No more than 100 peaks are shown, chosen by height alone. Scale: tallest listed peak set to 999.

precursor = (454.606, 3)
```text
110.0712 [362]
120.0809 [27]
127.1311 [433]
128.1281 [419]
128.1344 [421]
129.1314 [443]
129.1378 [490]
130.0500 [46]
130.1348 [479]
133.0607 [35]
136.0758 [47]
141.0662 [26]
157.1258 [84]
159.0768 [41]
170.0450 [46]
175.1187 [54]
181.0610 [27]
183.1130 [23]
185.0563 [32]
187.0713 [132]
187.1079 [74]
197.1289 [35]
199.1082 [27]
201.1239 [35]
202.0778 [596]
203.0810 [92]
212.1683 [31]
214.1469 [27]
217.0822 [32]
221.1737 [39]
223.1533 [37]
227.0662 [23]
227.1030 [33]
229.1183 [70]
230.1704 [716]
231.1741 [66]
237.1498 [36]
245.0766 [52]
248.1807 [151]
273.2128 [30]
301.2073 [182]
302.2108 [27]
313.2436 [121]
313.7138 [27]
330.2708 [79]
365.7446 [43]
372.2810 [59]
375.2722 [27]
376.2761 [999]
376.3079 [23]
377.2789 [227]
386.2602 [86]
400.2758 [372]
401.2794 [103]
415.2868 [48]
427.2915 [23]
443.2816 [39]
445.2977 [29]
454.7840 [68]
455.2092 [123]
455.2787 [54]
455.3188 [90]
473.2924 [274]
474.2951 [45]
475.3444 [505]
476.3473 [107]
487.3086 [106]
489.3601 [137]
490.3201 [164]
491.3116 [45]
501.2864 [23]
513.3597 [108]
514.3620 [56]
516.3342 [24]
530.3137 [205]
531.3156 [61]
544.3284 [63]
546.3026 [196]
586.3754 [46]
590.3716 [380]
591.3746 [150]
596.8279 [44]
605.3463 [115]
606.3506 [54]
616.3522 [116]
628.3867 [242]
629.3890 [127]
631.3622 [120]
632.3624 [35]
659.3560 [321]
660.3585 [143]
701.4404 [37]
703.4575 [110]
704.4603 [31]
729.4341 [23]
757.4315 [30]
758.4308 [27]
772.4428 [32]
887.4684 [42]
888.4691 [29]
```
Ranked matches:
1. DK[TMT6plex]GELDVK[TMT6plex]: confident, 99%
Mods: a TMT 6/10/11-plex tag on K2 and a TMT 6/10/11-plex tag on K8 | Formula: C54[13C]8H106N12[15N]2O19 | Calculated monoisotopic mass: 1360.7968 Da | Intensity explained: 57% | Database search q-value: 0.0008 | Precursor neutral mass: 1360.796 Da | Residues whose order the peaks leave open: D1-K2
Marked peaks: 127.1311 tag reporter, 128.1281 tag reporter, 128.1344 tag reporter, 129.1314 tag reporter, 129.1378 tag reporter, 130.1348 tag reporter, 230.1704 cleaved tag, 231.1741 cleaved tag M+1, 237.1498 b2++, 376.2761 y1, 377.2789 y1 M+1, 445.2977 a2, 473.2924 b2, 474.2951 b2 M+1, 475.3444 y2, 476.3473 y2 M+1, 530.3137 b3, 531.3156 b3 M+1, 544.3284 int(K[TMT6plex]GE), 590.3716 y3, 591.3746 y3 M+1, 631.3622 a4, 632.3624 a4 M+1, 659.3560 b4, 660.3585 b4 M+1, 703.4575 y4, 704.4603 y4 M+1, 772.4428 b5, 887.4684 b6, 888.4691 b6 M+1

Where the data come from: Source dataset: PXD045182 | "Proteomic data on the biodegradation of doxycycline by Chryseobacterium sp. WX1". The sample is from Chryseobacterium sp. P567. Cells lysed in 8 M urea/1% SDS with sonication, BCA quantified, reduced, alkylated, digested; peptides TMT-labelled, pooled, fractionated by high-pH C18 UPLC; fractions analysed on Orbitrap Exploris 480. Enzyme: trypsin. Spectra were recorded on Orbitrap Exploris 480 using HCD fragmentation.